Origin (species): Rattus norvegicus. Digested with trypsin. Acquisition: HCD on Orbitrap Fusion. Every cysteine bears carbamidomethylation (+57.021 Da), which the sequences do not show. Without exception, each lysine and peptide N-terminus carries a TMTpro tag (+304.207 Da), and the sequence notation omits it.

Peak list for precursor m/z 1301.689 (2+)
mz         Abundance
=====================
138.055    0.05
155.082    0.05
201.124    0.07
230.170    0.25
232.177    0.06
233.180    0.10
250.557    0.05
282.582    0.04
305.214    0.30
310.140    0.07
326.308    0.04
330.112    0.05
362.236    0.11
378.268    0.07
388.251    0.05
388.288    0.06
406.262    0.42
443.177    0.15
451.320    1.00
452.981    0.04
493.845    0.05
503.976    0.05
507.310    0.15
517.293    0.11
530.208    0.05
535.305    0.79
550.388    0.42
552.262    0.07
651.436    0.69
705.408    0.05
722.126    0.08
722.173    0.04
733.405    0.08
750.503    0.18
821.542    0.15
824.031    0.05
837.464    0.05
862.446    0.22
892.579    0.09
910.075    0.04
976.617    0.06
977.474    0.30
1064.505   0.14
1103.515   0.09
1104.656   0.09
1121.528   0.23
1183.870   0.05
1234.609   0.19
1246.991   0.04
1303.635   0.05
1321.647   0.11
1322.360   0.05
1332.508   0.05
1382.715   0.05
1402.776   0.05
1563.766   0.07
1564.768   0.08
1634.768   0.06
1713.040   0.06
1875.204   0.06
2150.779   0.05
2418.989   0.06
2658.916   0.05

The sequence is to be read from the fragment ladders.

Precursor m/z = 1301.689, charge = 2+, neutral mass = 2601.363 Da.

Start at 19.018 (water plus a proton) and follow the y series from the C-terminus:
y1 451.320: +432.302 = K(+304.21)
y2 550.388: +99.068 = V
y3 651.436: +101.048 = T
y4 750.503: +99.067 = V
y5 821.542: +71.039 = A
y6 892.579: +71.037 = A
Step from the last y ion to MH+: 1709.79 = a stretch that the mass alone does not identify

b series, N-terminal residue first, counted from a proton (1.007):
b1 406.262: +405.255 = T with the terminal +304.21
b2 535.305: +129.043 = E
b4 733.405: +198.100 = possibly P + T (order not shown)
b5 862.446: +129.041 = E
b6 977.474: +115.028 = D
b7 1064.505: +87.031 = S
b8 1121.528: +57.023 = G
b9 1234.609: +113.081 = L/I
b10 1321.647: +87.038 = S
b12 1563.766: +242.119 = possibly E + L/I, or N + Q (order not shown)

b 1563.766 plus y 892.579 differs from the neutral mass plus two protons by 147.03 = M(+15.99)

That gives TE{198.100}EDSGLS{242.119}M[Oxidation]AAVTVK; these steps do not settle the rest. Read L as L or I.

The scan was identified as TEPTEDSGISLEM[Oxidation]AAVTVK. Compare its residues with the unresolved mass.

- PT: calculated 198.100, observed 198.100
- LE: calculated 242.127, observed 242.119
Total: 2601.370 Da calculated, 2601.363 Da from the precursor.

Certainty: 0.99
Fragment assignments: y1 (451.320), y2 (550.388), y3 (651.436), y4 (750.503), y5 (821.542), y6 (892.579), b1 (406.262), b2 (535.305), b4 (733.405), b5 (862.446), b6 (977.474), b7 (1064.505), b8 (1121.528), b9 (1234.609), b10 (1321.647), b12 (1563.766), y8-CH4SO (1104.656), b2-H2O (517.293), b8-H2O (1103.515), b10-H2O (1303.635), a1 (378.268), a2 (507.310), a4 (705.408), int. IS (201.124), int. PTED (443.177), int. PTEDS (530.208), cleaved tag (305.214), b12 13C (1564.768)